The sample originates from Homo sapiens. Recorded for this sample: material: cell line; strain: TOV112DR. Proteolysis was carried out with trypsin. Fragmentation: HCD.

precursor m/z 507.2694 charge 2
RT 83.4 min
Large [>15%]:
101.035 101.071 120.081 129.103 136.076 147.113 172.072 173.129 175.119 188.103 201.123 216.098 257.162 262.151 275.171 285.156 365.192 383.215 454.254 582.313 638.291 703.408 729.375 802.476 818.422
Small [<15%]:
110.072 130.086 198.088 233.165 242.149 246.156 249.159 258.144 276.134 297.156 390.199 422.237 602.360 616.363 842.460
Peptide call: (carb)-GALFQAHAR (99%)
Chemical formula: C44H68N16O12
Calculated monoisotopic mass: 1012.5203 Da
Precursor mass error: +3.9 ppm
Assignments:
* 101.035 = b1
* 101.071 = Imm-Q
* 110.072 = Imm-H
* 120.081 = Imm-F
* 172.072 = b2
* 175.119 = y1
* 246.156 = y2
* 257.162 = a3
* 276.134 = internal FQ
* 285.156 = b3
* 365.192 = y6^2
* 383.215 = y3
* 454.254 = y4
* 582.313 = y5
* 729.375 = y6
* 842.460 = y7